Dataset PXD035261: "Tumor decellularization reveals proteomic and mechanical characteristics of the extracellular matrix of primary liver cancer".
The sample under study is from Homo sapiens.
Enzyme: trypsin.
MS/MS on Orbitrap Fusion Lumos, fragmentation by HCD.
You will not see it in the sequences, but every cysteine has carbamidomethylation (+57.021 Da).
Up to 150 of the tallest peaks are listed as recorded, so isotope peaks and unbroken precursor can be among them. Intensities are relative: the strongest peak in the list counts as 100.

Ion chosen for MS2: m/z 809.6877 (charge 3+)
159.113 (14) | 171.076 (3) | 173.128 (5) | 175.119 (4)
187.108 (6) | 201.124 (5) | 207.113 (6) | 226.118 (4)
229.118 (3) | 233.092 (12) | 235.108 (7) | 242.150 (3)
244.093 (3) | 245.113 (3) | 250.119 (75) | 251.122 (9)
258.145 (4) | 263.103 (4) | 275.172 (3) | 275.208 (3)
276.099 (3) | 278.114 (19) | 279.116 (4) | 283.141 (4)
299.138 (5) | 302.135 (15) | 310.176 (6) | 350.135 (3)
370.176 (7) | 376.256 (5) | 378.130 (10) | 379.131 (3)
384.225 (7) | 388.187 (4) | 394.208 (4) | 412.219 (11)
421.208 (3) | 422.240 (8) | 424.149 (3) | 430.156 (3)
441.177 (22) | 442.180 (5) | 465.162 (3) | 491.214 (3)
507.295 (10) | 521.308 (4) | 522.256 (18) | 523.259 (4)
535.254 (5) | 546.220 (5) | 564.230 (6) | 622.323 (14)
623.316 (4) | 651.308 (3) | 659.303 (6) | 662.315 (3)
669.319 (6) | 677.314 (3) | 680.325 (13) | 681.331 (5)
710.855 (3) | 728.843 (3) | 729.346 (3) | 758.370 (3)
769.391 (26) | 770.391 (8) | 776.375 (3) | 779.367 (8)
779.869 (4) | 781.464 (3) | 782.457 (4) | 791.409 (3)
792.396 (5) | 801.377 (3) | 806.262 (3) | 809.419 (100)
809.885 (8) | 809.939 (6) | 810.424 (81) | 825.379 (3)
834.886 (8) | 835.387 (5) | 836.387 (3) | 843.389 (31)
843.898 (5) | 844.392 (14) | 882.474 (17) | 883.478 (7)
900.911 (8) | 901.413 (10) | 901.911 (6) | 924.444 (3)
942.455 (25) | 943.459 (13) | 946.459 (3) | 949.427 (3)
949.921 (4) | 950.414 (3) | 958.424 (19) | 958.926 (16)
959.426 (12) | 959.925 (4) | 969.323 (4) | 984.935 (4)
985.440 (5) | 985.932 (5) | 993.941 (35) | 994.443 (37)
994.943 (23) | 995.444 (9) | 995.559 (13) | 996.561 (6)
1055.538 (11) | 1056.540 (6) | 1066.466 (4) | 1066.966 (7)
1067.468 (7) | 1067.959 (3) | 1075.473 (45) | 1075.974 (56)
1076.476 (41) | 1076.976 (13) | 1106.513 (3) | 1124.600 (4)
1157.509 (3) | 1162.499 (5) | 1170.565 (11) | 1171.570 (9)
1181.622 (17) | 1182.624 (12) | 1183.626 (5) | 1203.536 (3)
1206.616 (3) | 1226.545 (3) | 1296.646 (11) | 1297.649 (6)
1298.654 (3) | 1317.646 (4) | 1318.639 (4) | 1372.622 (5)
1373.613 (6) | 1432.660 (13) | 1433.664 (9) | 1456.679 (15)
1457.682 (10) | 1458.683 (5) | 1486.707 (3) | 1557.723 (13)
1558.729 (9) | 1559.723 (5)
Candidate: NYYADN[Deamidated]QTCDGELLFN[Deamidated]MTKK
Chance of being right: 75%
Other possibilities: NYYADNQ[Deamidated]TCDGELLFN[Deamidated]MTKK [20%]
Too few site-determining ions to place the modification firmly.
Protein's organism: Homo sapiens
Assigned peaks, assuming the first:
- 275.208: y2 +KK
- 376.256: y3 +T
- 507.295: y4 +M
- 622.323: y5 +N[Deamidated]
- 769.391: y6 +F
- 882.474: y7 +L
- 995.559: y8 +L
- 1124.600: y9 +E
- 1181.622: y10 +G
- 1296.646: y11 +D
- 1456.679: y12 +C
- 728.843: y12++
- 1557.723: y13 +T
- 779.367: y13++
- 843.389: y14++ +Q
- 900.911: y15++ +N[Deamidated]
- 958.424: y16++ +D
- 993.941: y17++ +A
- 1075.473: y18++ +Y
- 278.114: b2 +NY
- 441.177: b3 +Y
- 834.886: y14-NH3++
- 984.935: y17-H2O++
- 1066.466: y18-H2O++
- 1066.966: y18-NH3++
- 424.149: b3-NH3
- 250.119: a2
- 207.113: internal-YA-CO
- 235.108: internal-YA
- 244.093: internal-N[Deamidated]Q
- 263.103: internal-FN[Deamidated]
- 350.135: internal-YAD
- 430.156: internal-ADN[Deamidated]Q
- 465.162: internal-YADN[Deamidated]
- 251.122: a2 M+1
- 279.116: b2 M+1
- 442.180: b3 M+1
- 729.346: y12++ M+1
- 770.391: y6 M+1
- 779.869: y13++ M+1
- 835.387: y14-NH3++ M+1
- 843.898: y14++ M+1
- 883.478: y7 M+1
- 901.413: y15++ M+1
- 901.911: y15++ M+2
- 958.926: y16++ M+1
- 959.426: y16++ M+2
- 959.925: y16++ M+3
- 985.440: y17-H2O++ M+1
- 994.443: y17++ M+1
- 994.943: y17++ M+2
- 995.444: y17++ M+3
- 996.561: y8 M+1
- 1067.468: y18-NH3++ M+1
- 1075.974: y18++ M+1
- 1076.476: y18++ M+2
- 1076.976: y18++ M+3
- 1182.624: y10 M+1
- 1183.626: y10 M+2
- 1297.649: y11 M+1
- 1298.654: y11 M+2
- 1457.682: y12 M+1
- 1458.683: y12 M+2
- 1558.729: y13 M+1
- 1559.723: y13 M+2